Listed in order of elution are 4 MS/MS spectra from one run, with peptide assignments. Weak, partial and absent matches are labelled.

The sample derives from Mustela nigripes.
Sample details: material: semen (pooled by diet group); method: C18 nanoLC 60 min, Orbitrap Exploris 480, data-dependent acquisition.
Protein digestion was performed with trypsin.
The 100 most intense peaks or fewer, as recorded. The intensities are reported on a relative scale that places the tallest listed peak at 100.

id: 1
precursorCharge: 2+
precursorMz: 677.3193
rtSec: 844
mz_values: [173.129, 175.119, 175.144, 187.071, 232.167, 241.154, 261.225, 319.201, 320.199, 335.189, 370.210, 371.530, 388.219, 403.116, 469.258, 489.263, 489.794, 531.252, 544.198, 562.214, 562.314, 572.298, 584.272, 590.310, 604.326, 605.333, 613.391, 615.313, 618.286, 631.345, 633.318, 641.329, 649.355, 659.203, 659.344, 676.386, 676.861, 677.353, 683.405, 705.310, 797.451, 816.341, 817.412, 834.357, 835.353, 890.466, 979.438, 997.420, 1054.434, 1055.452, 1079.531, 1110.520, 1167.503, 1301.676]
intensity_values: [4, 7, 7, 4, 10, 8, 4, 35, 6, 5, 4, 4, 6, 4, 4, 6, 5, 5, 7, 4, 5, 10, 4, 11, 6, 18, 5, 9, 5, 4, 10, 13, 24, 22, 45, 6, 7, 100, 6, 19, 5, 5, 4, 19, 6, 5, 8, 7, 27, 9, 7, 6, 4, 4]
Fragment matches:
175.119 y1
531.252 y5
618.286 y6
705.310 y7
834.357 y8
997.420 y9
1054.434 y10
1167.503 y11
584.272 y11 2+
816.341 y8-H2O
Peptide call: VSLGYESSPDGSR
Estimated confidence: 99%
Chemical formula: C56H88N16O23; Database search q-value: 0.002

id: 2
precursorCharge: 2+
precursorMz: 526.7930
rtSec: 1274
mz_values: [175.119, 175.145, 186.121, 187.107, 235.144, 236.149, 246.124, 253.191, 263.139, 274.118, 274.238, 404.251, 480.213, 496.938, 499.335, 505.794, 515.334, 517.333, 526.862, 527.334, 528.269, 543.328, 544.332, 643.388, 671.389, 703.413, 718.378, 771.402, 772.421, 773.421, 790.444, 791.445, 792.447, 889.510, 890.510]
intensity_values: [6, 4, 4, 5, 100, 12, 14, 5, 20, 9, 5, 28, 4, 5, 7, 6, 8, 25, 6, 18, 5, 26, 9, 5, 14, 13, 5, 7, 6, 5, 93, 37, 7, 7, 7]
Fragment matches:
790.444 y6
889.510 y7
263.139 b2
643.388 y5-H2O
772.421 y6-H2O
235.144 a2
236.149 a2 isotope
773.421 y6-H2O isotope
791.445 y6 isotope
792.447 y6 2nd isotope
890.510 y7 isotope
Peptide call: YVESLWKK
Estimated confidence: 45%
Could also be: something unlisted, 55%

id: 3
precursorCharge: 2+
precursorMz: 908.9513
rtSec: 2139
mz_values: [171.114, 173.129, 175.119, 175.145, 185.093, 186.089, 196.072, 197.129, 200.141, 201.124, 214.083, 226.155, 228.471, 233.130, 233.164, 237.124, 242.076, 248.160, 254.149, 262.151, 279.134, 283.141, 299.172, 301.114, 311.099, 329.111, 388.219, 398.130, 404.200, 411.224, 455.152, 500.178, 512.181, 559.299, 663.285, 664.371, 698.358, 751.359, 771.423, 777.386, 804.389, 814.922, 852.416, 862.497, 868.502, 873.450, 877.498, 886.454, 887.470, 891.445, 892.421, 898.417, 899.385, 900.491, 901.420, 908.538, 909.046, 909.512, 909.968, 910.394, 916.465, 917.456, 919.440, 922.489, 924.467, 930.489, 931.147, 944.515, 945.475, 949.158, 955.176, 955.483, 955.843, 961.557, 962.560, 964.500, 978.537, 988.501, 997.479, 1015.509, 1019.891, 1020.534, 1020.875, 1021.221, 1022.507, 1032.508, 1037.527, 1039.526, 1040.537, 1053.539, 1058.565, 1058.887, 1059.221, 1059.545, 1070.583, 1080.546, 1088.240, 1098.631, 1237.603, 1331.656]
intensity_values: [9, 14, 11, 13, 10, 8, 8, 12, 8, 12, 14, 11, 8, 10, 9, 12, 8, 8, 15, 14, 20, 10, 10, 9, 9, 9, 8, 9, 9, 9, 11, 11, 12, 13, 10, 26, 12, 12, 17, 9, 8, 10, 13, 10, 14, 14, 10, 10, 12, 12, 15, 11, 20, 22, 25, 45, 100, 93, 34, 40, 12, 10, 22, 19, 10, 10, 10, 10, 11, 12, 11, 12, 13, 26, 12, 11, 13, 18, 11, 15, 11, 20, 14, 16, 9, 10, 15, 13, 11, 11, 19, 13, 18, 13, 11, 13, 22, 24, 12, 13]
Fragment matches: no assignments
Peptide call: not identified

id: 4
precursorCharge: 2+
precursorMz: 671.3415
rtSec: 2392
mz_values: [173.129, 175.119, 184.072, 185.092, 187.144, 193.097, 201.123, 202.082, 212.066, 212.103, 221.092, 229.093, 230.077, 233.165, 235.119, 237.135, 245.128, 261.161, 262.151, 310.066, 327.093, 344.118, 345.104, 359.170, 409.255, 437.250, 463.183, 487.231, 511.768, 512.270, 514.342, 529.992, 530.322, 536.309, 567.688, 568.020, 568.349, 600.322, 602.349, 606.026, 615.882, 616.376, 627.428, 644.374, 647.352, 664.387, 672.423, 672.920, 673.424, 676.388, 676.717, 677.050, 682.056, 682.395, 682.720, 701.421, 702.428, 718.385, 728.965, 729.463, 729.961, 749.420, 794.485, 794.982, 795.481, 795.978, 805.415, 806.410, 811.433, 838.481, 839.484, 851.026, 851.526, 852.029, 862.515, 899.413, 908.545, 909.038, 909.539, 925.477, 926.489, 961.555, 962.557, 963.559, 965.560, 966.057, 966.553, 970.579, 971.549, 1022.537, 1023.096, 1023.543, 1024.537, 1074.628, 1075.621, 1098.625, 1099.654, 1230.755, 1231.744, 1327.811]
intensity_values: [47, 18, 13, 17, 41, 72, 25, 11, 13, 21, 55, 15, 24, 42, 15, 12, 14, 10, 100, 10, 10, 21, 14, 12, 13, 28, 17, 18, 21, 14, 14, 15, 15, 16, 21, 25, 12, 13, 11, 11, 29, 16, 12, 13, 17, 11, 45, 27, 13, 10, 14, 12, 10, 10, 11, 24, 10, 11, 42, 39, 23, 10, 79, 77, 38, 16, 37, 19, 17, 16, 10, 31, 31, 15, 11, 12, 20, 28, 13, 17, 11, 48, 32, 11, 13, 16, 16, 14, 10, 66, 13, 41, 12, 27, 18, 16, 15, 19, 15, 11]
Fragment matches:
536.309 y4
811.433 y6
925.477 y7
1022.537 y8
511.768 y8 2+
221.092 b2
193.097 a2
512.270 y8 2+ isotope
926.489 y7 isotope
1023.543 y8 isotope
Peptide call: GYVPNFQLFEK
Estimated confidence: 70%
Could also be: something unlisted, 30%